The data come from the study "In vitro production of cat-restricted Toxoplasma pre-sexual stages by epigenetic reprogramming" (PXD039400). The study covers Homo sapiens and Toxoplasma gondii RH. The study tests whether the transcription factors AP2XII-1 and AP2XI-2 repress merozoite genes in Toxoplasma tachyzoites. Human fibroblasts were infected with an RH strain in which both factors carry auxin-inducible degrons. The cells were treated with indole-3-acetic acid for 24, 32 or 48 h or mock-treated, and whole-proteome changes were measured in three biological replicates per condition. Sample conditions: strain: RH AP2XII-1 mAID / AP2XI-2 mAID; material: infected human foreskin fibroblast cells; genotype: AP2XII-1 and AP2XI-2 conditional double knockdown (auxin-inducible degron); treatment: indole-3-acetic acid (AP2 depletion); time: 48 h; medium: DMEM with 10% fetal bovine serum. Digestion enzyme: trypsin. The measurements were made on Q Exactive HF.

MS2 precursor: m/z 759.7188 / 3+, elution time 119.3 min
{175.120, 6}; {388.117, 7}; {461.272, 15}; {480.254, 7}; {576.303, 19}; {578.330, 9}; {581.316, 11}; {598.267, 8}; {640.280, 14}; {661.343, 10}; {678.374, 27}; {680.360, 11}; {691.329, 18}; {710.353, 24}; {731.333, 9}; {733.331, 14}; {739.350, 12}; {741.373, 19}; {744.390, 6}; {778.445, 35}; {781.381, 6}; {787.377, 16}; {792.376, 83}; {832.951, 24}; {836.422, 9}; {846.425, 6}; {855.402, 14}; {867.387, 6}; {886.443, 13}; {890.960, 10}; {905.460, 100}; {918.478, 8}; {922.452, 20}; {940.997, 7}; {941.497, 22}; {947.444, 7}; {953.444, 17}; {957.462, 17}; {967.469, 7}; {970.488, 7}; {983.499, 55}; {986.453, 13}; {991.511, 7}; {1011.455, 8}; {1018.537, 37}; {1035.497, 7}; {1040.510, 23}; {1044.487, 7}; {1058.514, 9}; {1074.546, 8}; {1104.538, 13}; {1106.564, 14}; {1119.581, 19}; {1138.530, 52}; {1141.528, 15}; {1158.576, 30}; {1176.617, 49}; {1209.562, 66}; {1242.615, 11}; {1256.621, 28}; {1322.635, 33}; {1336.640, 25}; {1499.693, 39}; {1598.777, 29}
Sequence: TPPNGLVVYC[Carbamidomethyl]GTIITDDGKEK (confidence 99%)
PTMs: carbamidomethylation on C10; Mass error: -0.6 ppm; Backbone bonds with an ion: 12 of 20; Precursor neutral mass: 2276.135 Da
Peaks accounted for:
{175.120, 6} (unknown); {388.117, 7} (unknown); {461.272, 15} (y4); {480.254, 7} (unknown); {576.303, 19} (y5); {578.330, 9} (int. PPNGLV); {581.316, 11} (unknown); {598.267, 8} (unknown); {640.280, 14} (unknown); {661.343, 10} (unknown); {678.374, 27} (unknown); {680.360, 11} (unknown); {691.329, 18} (y6); {710.353, 24} (unknown); {731.333, 9} (unknown); {733.331, 14} (unknown); {739.350, 12} (unknown); {741.373, 19} (unknown); {744.390, 6} (unknown); {778.445, 35} (b8); {781.381, 6} (unknown); {787.377, 16} (unknown); {792.376, 83} (y7); {832.951, 24} (unknown); {836.422, 9} (unknown); {846.425, 6} (unknown); {855.402, 14} (unknown); {867.387, 6} (unknown); {886.443, 13} (unknown); {890.960, 10} (unknown); {905.460, 100} (y8); {918.478, 8} (unknown); {922.452, 20} (unknown); {940.997, 7} (unknown); {941.497, 22} (b9); {947.444, 7} (unknown); {953.444, 17} (unknown); {957.462, 17} (unknown); {967.469, 7} (unknown); {970.488, 7} (unknown); {983.499, 55} (unknown); {986.453, 13} (unknown); {991.511, 7} (y18++); {1011.455, 8} (unknown); {1018.537, 37} (y9); {1035.497, 7} (unknown); {1040.510, 23} (unknown); {1044.487, 7} (unknown); {1058.514, 9} (unknown); {1074.546, 8} (unknown); {1104.538, 13} (unknown); {1106.564, 14} (unknown); {1119.581, 19} (y10); {1138.530, 52} (unknown); {1141.528, 15} (b11-NH3); {1158.576, 30} (b11); {1176.617, 49} (y11); {1209.562, 66} (unknown); {1242.615, 11} (unknown); {1256.621, 28} (unknown); {1322.635, 33} (unknown); {1336.640, 25} (y12); {1499.693, 39} (y13); {1598.777, 29} (y14)